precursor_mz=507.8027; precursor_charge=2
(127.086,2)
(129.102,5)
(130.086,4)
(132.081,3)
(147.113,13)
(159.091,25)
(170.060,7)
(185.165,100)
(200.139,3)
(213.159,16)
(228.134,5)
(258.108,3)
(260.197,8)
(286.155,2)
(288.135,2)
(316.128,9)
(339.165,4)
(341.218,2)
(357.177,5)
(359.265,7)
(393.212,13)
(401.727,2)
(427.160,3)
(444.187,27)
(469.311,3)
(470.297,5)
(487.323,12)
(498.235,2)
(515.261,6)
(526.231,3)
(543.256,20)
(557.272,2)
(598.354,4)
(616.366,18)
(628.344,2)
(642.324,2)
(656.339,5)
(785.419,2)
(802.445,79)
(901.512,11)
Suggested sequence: LVWEQVIK (confident, 99%)
Modified residues: none
Calculated mass: 1013.5910 Da
Share of listed intensity explained: 93%
Bonds covered: 7 of 7
Measured neutral mass: 1013.591 Da
Residues whose order the peaks leave open: none
Peak assignments:
y1	147.11
y2	260.20
y3	359.27
y4	487.32
y5	616.37
y6	802.45
y6²⁺	401.73
y7	901.51
b2	213.16
b5	656.34
y1-H2O	129.10
y1-NH3	130.09
y4-H2O	469.31
y4-NH3	470.30
y5-H2O	598.35
y6-NH3	785.42
y6-NH3²⁺	393.21
a2	185.17
a5	628.34
internal QV-CO	200.14
internal QV	228.13
internal EQ	258.11
internal VW	286.16
internal WE-CO	288.14
internal WE	316.13
internal EQV-H2O	339.17
internal QVI	341.22
internal EQV	357.18
internal WEQ	444.19
internal VWEQ	543.26
imm(W)	159.09

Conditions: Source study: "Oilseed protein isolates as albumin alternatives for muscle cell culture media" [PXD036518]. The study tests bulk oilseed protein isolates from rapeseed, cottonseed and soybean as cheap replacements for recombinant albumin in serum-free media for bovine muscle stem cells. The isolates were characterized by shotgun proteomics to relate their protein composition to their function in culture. Sample details: organism: Brassica napus; material: rapeseed protein isolate; extract: alkaline extraction, acid precipitation, soluble at pH 7.2, ultrafiltration 3 kDa. Proteins were subjected to digestion with trypsin. Fragment spectra were generated by HCD and measured on Orbitrap Exploris 480.